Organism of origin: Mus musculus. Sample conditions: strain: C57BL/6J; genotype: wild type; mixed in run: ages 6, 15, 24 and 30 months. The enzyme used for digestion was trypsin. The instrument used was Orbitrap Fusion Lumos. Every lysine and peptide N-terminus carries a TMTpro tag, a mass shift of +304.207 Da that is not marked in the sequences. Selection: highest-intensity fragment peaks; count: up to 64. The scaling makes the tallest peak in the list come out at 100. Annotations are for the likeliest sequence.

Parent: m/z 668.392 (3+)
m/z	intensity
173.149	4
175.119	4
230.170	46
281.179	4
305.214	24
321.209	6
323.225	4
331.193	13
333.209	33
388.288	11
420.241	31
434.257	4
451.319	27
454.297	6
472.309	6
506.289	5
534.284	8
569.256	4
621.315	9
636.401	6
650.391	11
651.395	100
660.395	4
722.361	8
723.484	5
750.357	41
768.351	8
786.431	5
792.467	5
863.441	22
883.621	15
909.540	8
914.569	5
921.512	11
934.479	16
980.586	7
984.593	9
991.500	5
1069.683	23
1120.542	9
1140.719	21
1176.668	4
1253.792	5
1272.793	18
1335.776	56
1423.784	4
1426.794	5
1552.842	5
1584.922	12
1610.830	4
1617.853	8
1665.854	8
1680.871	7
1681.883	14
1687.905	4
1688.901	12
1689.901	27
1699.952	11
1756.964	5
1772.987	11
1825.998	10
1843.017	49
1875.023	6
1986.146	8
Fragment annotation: 750.357: b4, 420.241: b1, 451.319: y1, 305.214: cleaved tag, 1069.683: y4, 863.441: b5, 1140.719: y5, 934.479: b6, 883.621: y2, 1120.542: b8, 621.315: b3, 534.284: b2, 722.361: a4, 792.467: y9(2+), 506.289: a2, 991.500: b7, 1552.842: b9
Leading candidate: DNSEIAGEKK
P(correct): 99%
Molecular formula: C68[13C]21H150N16[15N]6O28
Calculated monoisotopic mass: 2002.1517 Da
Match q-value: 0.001
Source protein: MICOS complex subunit Mic60 (Immt, Q8CAQ8)
Precursor neutral mass: 2002.154 Da